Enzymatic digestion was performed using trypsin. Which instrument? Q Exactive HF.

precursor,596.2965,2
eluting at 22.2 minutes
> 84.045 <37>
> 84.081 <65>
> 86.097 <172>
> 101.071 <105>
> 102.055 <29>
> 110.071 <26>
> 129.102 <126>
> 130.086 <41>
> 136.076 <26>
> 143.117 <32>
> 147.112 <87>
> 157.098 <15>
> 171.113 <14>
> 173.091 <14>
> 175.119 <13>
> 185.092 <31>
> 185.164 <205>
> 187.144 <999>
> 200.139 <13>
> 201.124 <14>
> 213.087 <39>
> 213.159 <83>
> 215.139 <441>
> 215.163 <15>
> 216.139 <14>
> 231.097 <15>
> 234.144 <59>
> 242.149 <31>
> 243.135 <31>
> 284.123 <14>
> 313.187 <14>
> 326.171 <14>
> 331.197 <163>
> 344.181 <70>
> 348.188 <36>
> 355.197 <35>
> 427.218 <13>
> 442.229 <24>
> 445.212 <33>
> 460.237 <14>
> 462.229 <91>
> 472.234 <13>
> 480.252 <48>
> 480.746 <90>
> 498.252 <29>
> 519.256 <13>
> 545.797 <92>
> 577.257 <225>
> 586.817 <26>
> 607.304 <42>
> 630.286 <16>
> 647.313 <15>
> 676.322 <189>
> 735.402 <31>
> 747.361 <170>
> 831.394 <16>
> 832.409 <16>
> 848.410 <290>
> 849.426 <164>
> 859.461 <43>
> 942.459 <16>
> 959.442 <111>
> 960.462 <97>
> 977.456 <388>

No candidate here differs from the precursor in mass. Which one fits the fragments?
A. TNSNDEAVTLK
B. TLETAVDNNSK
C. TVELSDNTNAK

Choice B, TLETAVDNNSK.

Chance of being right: 0.99
Explained peaks:
84.045 immonium E-H2O
84.081 immonium K-NH3
86.097 immonium L/I
102.055 immonium E
129.102 y1-H2O
130.086 y1-NH3
143.117 int. AV-CO
147.112 y1
171.113 int. AV
173.091 int. TA
187.144 a2
213.087 int. ET-H2O
215.139 b2
231.097 int. ET
234.144 y2
243.135 int. LE
326.171 b3-H2O
344.181 b3
348.188 y3
427.218 b4-H2O
462.229 y4
498.252 b5-H2O
577.257 y5
676.322 y6
747.361 y7
848.410 y8
959.442 y9-H2O
977.456 y9
Likely also present: VLQNKFEPSK, 2+, precursor 595.33. Ions: b2 213.159, y3 331.197, y4 460.237, y5 607.304, y6 735.402, b7 859.461